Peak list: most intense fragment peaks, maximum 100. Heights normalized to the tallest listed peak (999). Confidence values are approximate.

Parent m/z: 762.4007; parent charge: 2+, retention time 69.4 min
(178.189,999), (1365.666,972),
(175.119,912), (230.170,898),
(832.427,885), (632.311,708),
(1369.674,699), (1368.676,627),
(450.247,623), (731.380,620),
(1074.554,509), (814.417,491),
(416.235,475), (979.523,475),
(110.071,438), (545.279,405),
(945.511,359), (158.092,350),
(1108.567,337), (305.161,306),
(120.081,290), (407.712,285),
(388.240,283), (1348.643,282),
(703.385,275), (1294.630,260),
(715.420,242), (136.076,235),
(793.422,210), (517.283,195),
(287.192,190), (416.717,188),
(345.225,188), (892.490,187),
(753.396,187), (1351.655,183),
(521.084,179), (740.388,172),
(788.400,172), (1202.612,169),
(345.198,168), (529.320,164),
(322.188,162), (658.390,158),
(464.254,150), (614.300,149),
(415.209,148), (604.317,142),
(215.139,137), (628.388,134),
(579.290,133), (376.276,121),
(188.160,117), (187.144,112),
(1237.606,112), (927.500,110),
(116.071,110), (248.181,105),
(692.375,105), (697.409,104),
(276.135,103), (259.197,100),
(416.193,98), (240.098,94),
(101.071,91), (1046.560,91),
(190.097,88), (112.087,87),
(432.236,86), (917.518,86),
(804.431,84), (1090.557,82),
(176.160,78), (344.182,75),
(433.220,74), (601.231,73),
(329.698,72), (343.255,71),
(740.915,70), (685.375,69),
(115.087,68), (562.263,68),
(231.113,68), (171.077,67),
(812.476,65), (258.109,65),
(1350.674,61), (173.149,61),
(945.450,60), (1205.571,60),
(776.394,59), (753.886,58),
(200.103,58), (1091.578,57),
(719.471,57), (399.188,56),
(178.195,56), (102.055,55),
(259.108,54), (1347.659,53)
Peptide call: (+229.16)-GEESVTLEQFR
Reliability: confident, 99%
PTMs: a TMT 6/10/11-plex tag on the N-terminus; Formula: C63[13C]4H107N16[15N]O23; Backbone bonds with an ion: 10 of 10; Protein: Zinc finger ZZ-type and EF-hand domain-containing protein 1 (ZZEF1, O43149); Position in protein: 91-101; Species: Homo sapiens; Neutral mass: 1522.787 Da; Residues the ladder does not order: none
Assignments: 175.119 y1, 322.188 y2, 450.247 y3, 579.290 y4, 692.375 y5, 793.422 y6, 892.490 y7, 979.523 y8, 1108.567 y9, 1237.606 y10, 287.192 b1, 416.235 b2, 545.279 b3, 632.311 b4, 731.380 b5, 832.427 b6, 945.511 b7, 1074.554 b8, 1202.612 b9, 158.092 y1-17, 305.161 y2-17, 432.236 y3-18, 433.220 y3-17, 562.263 y4-17, 776.394 y6-17, 1090.557 y9-18, 614.300 b4-18, 814.417 b6-18, 927.500 b7-18, 259.197 a1, 388.240 a2, 517.283 a3, 604.317 a4, 703.385 a5, 804.431 a6, 917.518 a7, 1046.560 a8, 753.396 precursor-18^2, 753.886 precursor-17^2, 187.144 int. TL-28, 215.139 int. TL, 240.098 int. EQ-18, 258.109 int. EQ, 276.135 int. QF, 344.182 int. TLE, 101.071 imm Q, 102.055 imm E, 112.087 imm R-17, 120.081 imm F, 230.170 cleaved tag

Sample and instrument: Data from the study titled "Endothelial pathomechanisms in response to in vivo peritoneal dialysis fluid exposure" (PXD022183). Sample: Homo sapiens. Protease: trypsin. The fragmentation method was HCD, and the measurements were made on Q Exactive.